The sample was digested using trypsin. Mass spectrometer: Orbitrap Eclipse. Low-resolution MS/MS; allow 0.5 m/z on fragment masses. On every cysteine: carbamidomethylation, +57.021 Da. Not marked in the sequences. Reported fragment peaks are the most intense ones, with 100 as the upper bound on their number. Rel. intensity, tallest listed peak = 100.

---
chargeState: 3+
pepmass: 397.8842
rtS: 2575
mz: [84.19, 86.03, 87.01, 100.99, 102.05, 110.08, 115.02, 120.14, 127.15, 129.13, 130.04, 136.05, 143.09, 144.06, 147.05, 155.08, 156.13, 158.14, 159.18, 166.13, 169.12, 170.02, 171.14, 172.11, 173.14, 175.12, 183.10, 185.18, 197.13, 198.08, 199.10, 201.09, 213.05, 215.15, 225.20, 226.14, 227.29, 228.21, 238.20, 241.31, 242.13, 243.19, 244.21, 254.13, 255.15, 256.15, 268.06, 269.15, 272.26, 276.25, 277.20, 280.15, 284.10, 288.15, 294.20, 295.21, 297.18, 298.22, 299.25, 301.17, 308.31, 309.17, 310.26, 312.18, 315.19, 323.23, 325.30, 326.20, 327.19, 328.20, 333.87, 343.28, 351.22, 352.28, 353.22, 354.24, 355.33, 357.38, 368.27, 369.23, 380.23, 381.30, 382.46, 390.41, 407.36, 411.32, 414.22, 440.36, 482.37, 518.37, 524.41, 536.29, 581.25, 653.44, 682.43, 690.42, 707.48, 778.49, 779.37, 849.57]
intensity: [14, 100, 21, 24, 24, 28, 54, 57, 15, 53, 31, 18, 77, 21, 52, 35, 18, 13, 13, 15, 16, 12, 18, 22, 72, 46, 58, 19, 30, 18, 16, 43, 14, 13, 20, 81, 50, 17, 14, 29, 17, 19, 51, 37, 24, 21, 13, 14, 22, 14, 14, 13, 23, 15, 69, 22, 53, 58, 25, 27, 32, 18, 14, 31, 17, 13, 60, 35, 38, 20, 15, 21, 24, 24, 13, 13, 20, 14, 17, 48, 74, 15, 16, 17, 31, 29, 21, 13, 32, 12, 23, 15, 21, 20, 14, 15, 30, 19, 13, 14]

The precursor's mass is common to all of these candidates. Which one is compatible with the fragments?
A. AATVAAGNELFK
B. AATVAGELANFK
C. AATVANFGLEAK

Answer: A, AATVAAGNELFK. Matched b and y ions stand at 14 for A, 8 for B and 8 for C.

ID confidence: secure
Peak annotations: Imm-L/I at 86.03, a2 at 115.02, Imm-F at 120.14, y1-H2O at 129.13, b2 at 143.09, y1 at 147.05, b6^2 at 243.19, b3 at 244.21, y2 at 294.20, b4 at 343.28, y6^2 at 354.24, y3 at 407.36, b5 at 414.22, y4 at 536.29, y6 at 707.48, y7 at 778.49, y8 at 849.57